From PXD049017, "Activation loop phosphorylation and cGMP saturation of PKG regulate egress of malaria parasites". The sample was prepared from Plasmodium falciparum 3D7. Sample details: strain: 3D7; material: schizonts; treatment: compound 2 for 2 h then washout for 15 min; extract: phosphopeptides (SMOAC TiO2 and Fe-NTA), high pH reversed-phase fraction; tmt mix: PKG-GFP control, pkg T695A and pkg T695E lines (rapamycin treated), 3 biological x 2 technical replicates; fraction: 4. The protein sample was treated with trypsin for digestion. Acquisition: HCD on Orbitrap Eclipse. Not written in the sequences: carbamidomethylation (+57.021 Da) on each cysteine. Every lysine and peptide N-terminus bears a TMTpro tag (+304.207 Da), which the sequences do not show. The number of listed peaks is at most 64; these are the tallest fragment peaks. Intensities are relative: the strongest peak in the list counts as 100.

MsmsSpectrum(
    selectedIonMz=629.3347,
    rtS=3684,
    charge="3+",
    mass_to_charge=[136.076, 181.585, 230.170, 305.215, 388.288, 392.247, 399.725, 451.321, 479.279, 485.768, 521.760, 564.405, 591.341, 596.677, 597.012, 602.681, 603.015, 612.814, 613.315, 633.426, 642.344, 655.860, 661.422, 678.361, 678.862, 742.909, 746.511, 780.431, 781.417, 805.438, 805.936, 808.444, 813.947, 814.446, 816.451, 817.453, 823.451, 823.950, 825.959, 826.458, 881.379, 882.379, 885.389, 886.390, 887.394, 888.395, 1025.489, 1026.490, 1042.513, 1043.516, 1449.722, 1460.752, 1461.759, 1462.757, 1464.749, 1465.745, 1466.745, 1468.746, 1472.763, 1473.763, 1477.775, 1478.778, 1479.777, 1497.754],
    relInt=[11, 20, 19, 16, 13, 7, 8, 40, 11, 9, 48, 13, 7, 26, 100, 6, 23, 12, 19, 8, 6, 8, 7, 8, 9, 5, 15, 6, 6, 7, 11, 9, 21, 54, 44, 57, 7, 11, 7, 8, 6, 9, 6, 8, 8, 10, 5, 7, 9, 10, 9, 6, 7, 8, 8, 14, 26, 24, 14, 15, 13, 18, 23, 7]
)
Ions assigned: 136.076 = Imm-Y; 305.215 = whole tag; 392.247 = b1+; 399.725 = b4++; 451.321 = y1+; 479.279 = b2+; 521.760 = b6++; 564.405 = y2+; 596.677 = prec-H3PO4+++; 612.814 = b8-H3PO4++; 633.426 = y3-H3PO4+; 642.344 = b3+; 746.511 = y4-H3PO4+; 780.431 = b4-H2O+; 781.417 = b4-NH3+; 1025.489 = b6-NH3+; 1026.490 = b6-NH3+ isotope; 1042.513 = b6+; 1043.516 = b6+ isotope
Peptide candidates: {"SSYREDIS[Phospho]IK": "99%"}
Elemental formula: C67[13C]14H135N16[15N]4O28P; Theoretical neutral mass: 1884.9843 Da; Bond coverage: 7 of 9; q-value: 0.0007; Species: Plasmodium falciparum; Measured neutral mass: 1884.982 Da; Order not fixed by the main ion series: E5-D6, I7-S8